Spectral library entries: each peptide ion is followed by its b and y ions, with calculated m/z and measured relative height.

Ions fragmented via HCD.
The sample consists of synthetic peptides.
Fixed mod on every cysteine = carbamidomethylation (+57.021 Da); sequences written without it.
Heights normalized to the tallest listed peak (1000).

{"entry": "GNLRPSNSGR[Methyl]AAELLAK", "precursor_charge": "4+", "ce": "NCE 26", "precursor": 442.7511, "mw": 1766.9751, "mzs": [147.113, 172.072, 218.150, 331.234, 441.257, 443.249, 444.318, 471.790, 495.283, 515.306, 532.978, 570.992, 572.328, 598.318, 615.844, 625.342, 664.370], "intensities": [100, 120, 120, 70, 30, 470, 60, 150, 330, 340, 1000, 40, 160, 30, 100, 30, 110], "ann": ["y1", "b2", "y2", "y3", "b4", "y13+++", "y4", "y9++", "y14+++", "y10++", "y15+++", "y16+++", "y11++", "b12++", "y12++", "b6", "y13++"]}

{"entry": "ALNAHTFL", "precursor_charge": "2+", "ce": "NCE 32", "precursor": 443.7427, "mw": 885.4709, "mzs": [132.102, 185.128, 279.170, 299.171, 304.661, 370.208, 378.195, 380.218, 408.224, 507.267, 517.277, 588.314, 608.315, 702.357, 755.383, 815.441], "intensities": [500, 890, 120, 90, 30, 50, 40, 70, 120, 140, 710, 260, 220, 1000, 90, 160], "ann": ["y1", "b2", "y2", "b3", "b6++", "b4", "b7++", "y3", "y7++", "b5", "y4", "y5", "b6", "y6", "b7", "y7"]}

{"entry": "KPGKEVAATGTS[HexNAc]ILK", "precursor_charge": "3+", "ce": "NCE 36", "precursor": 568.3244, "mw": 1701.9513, "mzs": [147.113, 226.155, 260.197, 283.176, 373.281, 411.271, 441.756, 470.267, 520.790, 540.314, 582.330, 639.382, 710.420, 781.457, 882.504, 1040.573], "intensities": [776, 513, 1000, 513, 145, 250, 26, 66, 132, 39, 171, 184, 224, 211, 105, 132], "ann": ["y1", "b2", "y2", "b3", "y3", "b4", "b9++", "b10++", "b11++", "b5", "y10++", "b6", "b7", "b8", "b9", "b11"]}

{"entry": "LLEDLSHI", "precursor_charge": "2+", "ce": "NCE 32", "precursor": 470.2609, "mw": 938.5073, "mzs": [132.102, 227.175, 269.161, 356.193, 469.277, 584.304, 713.346, 826.430], "intensities": [290, 360, 920, 590, 260, 390, 1000, 490], "ann": ["y1", "b2", "y2", "y3", "y4", "y5", "y6", "y7"]}

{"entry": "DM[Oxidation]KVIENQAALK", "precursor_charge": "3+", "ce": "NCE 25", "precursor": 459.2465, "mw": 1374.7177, "mzs": [147.113, 260.197, 263.070, 265.668, 322.690, 331.234, 366.683, 391.165, 402.271, 423.705, 443.753, 487.734, 490.233, 523.253, 530.330, 557.335, 603.317, 630.853, 644.373, 732.360, 773.415, 886.499], "intensities": [230, 103, 80, 23, 46, 207, 57, 57, 471, 69, 1000, 80, 287, 46, 172, 184, 138, 23, 310, 80, 195, 80], "ann": ["y1", "y2", "b2", "y5++", "y6++", "y3", "b6++", "b3", "y4", "b7++", "y8++", "b8++", "b4", "b9++", "y5", "y10++", "b5", "y11++", "y6", "b6", "y7", "y8"]}

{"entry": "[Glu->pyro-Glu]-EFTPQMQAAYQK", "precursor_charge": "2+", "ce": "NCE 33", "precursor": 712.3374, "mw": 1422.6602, "mzs": [147.113, 259.108, 275.171, 360.155, 438.235, 457.208, 484.237, 509.272, 532.763, 580.309, 583.287, 585.267, 708.367, 716.307, 839.408, 915.403, 967.467, 1064.519, 1149.503], "intensities": [280, 70, 110, 140, 290, 20, 40, 260, 1000, 320, 40, 100, 250, 50, 550, 60, 150, 300, 150], "ann": ["y1", "b2", "y2", "b3", "y3", "b4", "y8++", "y4", "y9++", "y5", "y10++", "b5", "y6", "b6", "y7", "b8", "y8", "y9", "b10"]}

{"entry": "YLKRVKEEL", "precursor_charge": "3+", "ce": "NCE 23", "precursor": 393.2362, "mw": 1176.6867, "mzs": [132.102, 387.229, 451.277, 459.282, 507.819, 523.803], "intensities": [231, 539, 1000, 77, 1000, 846], "ann": ["y1", "y6++", "y7++", "b7++", "y8++", "b8++"]}

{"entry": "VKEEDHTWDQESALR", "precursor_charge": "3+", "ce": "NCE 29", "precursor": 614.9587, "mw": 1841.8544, "mzs": [175.119, 228.171, 288.203, 352.190, 357.213, 359.240, 369.674, 420.198, 446.272, 502.743, 513.238, 553.267, 570.751, 575.315, 601.283, 621.797, 634.781, 679.310, 699.302, 703.373, 738.342, 743.831, 778.337, 808.353, 818.400, 839.389, 872.400, 1004.480, 1105.527, 1140.496, 1242.586], "intensities": [133, 157, 48, 12, 60, 60, 60, 72, 301, 36, 48, 24, 108, 253, 48, 120, 36, 120, 24, 361, 108, 133, 12, 1000, 458, 60, 277, 289, 169, 24, 12], "ann": ["y1", "b2", "y2", "y6++", "b3", "y3", "b6++", "b7++", "y4", "y8++", "b8++", "y9++", "b9++", "y5", "b5", "y10++", "b10++", "y11++", "b11++", "y6", "b6", "y12++", "b13++", "y13++", "y7", "b7", "y14++", "y8", "y9", "b9", "y10"]}

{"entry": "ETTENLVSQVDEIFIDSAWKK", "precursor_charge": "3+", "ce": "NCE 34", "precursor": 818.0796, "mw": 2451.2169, "mzs": [147.113, 231.098, 275.208, 461.287, 497.771, 532.324, 619.356, 676.348, 688.315, 734.383, 787.383, 833.428, 847.467, 882.962, 994.536, 996.525, 1107.620, 1111.571, 1236.662, 1351.689, 1450.758, 1665.848], "intensities": [170, 450, 250, 290, 110, 110, 510, 70, 160, 560, 50, 210, 420, 210, 1000, 130, 330, 40, 230, 630, 330, 190], "ann": ["y1", "b2", "y2", "y3", "y8++", "y4", "y5", "y11++", "b6", "y6", "b7", "y14++", "y7", "y15++", "y8", "y17++", "y9", "y19++", "y10", "y11", "y12", "y14"]}

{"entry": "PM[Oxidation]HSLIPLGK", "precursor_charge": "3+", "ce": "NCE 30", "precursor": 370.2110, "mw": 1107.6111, "mzs": [147.113, 191.581, 204.134, 207.639, 235.097, 245.095, 264.181, 291.639, 317.218, 348.181, 382.154, 414.271, 469.186, 527.355, 582.270, 695.354], "intensities": [150, 30, 770, 360, 120, 110, 20, 80, 360, 20, 160, 1000, 380, 130, 450, 50], "ann": ["y1", "b3++", "y2", "y4++", "b4++", "b2", "y5++", "b5++", "y3", "b6++", "b3", "y4", "b4", "y5", "b5", "b6"]}

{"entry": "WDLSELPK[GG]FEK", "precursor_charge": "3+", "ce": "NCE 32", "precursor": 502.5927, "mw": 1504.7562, "mzs": [147.113, 276.155, 302.114, 381.711, 415.198, 423.224, 438.253, 502.230, 502.774, 546.290, 631.272, 665.362, 762.414, 875.499, 1004.541, 1091.573], "intensities": [90, 40, 190, 600, 90, 150, 40, 30, 10, 10, 90, 190, 1000, 60, 20, 50], "ann": ["y1", "y2", "b2", "y5++", "b3", "y3", "y6++", "b4", "y7++", "y8++", "b5", "y4", "y5", "y6", "y7", "y8"]}

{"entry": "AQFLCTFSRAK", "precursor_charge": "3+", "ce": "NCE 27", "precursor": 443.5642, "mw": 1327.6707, "mzs": [147.113, 200.103, 218.150, 304.679, 347.171, 355.203, 374.251, 435.219, 460.255, 461.283, 491.761, 565.295, 608.352, 629.324, 709.399, 869.430, 982.514], "intensities": [90, 360, 20, 40, 60, 40, 20, 520, 20, 170, 260, 1000, 280, 80, 290, 320, 30], "ann": ["y1", "b2", "y2", "y5++", "b3", "y6++", "y3", "y7++", "b4", "y4", "y8++", "y9++", "y5", "y10++", "y6", "y7", "y8"]}

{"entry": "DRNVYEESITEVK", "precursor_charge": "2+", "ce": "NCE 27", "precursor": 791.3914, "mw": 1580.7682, "mzs": [147.113, 246.181, 272.135, 375.224, 386.178, 476.271, 485.247, 497.217, 553.759, 604.283, 648.310, 668.804, 676.388, 718.339, 733.878, 777.353, 805.430, 906.395, 934.473, 993.427, 1097.536, 1106.511, 1207.559, 1310.647, 1336.602, 1435.670], "intensities": [370, 540, 60, 120, 30, 240, 70, 70, 60, 260, 90, 90, 100, 50, 1000, 180, 90, 180, 60, 160, 110, 300, 180, 70, 860, 410], "ann": ["y1", "y2", "b2", "y3", "b3", "y4", "b4", "b8++", "b9++", "b10++", "b5", "b11++", "y6", "b12++", "y12++", "b6", "y7", "b7", "y8", "b8", "y9", "b9", "b10", "y11", "b11", "b12"]}